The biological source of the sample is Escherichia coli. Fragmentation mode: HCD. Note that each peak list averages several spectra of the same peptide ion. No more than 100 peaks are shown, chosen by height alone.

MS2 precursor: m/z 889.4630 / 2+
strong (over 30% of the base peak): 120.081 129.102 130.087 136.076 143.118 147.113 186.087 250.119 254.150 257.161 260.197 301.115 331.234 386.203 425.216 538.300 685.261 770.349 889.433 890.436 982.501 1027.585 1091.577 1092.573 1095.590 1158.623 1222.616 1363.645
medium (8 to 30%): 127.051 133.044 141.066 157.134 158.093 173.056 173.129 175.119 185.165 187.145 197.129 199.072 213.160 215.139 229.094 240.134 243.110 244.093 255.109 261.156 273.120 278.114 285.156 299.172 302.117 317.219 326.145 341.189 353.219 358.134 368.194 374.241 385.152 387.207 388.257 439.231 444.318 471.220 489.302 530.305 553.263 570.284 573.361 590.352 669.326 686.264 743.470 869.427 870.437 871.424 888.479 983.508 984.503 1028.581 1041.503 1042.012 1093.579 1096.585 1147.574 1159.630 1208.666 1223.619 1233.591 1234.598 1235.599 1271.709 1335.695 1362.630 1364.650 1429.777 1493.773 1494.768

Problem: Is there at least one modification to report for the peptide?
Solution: Yes, oxidation on M11.

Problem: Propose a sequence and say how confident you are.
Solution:
  GGAVGTLMSNM(+15.99)GLELALK (confidence 99%)

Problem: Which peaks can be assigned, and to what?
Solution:
* 129.102 = y(1)-H2O
* 130.087 = y(1)-NH3
* 147.113 = y(1)
* 158.093 = a(3)
* 186.087 = b(3)
* 257.161 = a(4)
* 260.197 = y(2)
* 285.156 = b(4)
* 331.234 = y(3)
* 425.216 = b(6)-H2O
* 444.318 = y(4)
* 538.300 = b(7)-H2O
* 573.361 = y(5)
* 743.470 = y(7)
* 1027.585 = y(10)-CH4SO
* 1028.581 = y(10)-CH4SO M+1
* 1091.577 = y(10)
* 1092.573 = y(10) M+1
* 1093.579 = y(10) M+2
* 1158.623 = y(11)-CH4SO
* 1159.630 = y(11)-CH4SO M+1
* 1222.616 = y(11)
* 1223.619 = y(11) M+1
* 1271.709 = y(12)-CH4SO
* 1335.695 = y(12)
* 1429.777 = y(14)-CH4SO
* 1493.773 = y(14)
* 1494.768 = y(14) M+1